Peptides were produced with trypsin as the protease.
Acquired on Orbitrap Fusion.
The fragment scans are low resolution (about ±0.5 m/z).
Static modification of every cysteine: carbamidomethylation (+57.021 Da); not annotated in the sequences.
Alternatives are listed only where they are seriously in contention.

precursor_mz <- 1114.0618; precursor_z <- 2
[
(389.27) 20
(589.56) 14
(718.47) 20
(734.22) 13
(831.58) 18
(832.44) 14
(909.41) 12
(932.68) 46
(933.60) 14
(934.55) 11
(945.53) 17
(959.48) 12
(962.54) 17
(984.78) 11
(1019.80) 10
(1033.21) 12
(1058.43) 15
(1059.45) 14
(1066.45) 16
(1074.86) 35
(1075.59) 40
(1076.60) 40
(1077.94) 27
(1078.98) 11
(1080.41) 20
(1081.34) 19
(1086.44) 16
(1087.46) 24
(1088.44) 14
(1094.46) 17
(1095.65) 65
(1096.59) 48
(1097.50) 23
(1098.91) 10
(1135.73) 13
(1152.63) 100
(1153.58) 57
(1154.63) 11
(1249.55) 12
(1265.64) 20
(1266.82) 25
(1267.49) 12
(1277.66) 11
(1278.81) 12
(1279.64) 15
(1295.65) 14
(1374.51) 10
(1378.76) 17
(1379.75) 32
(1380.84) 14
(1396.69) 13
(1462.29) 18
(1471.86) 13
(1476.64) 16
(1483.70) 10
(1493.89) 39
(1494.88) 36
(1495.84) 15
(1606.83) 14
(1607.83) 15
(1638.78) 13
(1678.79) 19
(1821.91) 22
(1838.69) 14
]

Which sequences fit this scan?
{"DAYAEALNNLGYTLETVIEK": "99%"}

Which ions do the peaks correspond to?
* 1152.63 = y_10
* 1095.65 = y_9
* 1153.58 = y_10 isotope
* 1096.59 = y_9 isotope
* 932.68 = y_8
* 1075.59 = b_10
* 1493.89 = y_13
* 1494.88 = y_13 isotope
* 1379.75 = y_12
* 1821.91 = b_17-NH3
* 389.27 = y_3
* 718.47 = y_6
* 1265.64 = y_11
* 831.58 = y_7
* 962.54 = b_9
* 945.53 = b_9-NH3
* 1378.76 = b_13-H2O
* 1607.83 = y_14 isotope
* 1606.83 = y_14
* 1295.65 = b_12
* 933.60 = y_8 isotope
* 589.56 = y_5
* 1380.84 = y_12 isotope
* 1638.78 = b_15
* 1396.69 = b_13
* 1277.66 = b_12-H2O

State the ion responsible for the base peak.
The signal at m/z 1152.63 corresponds to y_10, namely the last 10 residues (GYTLETVIEK), charge 1+.